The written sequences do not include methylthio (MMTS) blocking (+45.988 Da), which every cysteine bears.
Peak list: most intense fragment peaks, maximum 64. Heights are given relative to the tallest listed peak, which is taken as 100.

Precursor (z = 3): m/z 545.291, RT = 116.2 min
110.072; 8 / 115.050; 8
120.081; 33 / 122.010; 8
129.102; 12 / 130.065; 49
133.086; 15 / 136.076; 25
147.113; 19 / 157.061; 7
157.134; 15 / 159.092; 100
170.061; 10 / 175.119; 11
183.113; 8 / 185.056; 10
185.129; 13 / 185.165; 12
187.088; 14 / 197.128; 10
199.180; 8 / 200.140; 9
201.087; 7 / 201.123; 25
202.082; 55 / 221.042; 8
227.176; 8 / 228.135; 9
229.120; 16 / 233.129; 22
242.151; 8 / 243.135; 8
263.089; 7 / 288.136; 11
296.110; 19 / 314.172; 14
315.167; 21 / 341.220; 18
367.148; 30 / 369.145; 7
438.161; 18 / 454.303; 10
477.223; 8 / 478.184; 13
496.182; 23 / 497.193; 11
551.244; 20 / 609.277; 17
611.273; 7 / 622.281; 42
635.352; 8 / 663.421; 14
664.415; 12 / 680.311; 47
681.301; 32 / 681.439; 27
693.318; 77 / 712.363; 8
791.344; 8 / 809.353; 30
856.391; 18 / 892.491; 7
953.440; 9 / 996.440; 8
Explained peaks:
  136.076 imm. Y
  175.119 y1
  242.151 b2
  341.220 b3
  438.161 y3
  454.303 b4
  477.223 y8^2+
  551.244 y4
  622.281 y5
  663.421 b6-H2O
  664.415 b6-NH3
  681.439 b6
  693.318 y6
  856.391 y7
  953.440 y8
Top candidate: QLVLLNPYAALCNR
Probability: 0.99
Modified residues: only the fixed ones
Molecular formula: C72H120N20O19S2
Calculated mass: 1632.8480 Da
Share of listed intensity explained: 27%
Bond coverage: 10 of 13
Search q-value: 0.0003
Source protein: Tetratricopeptide repeat protein 36 (Ttc36, Q66H45)
Protein's organism: Rattus norvegicus
Order not fixed by the main ion series: Q1-L2, L5-N6, C12-N13

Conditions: The sample is from Rattus norvegicus. Recorded for this sample: strain: BXH6 recombinant inbred; material: liver; genotype: wild type. Digestion was done with trypsin. These are HCD spectra acquired on Orbitrap Exploris 480.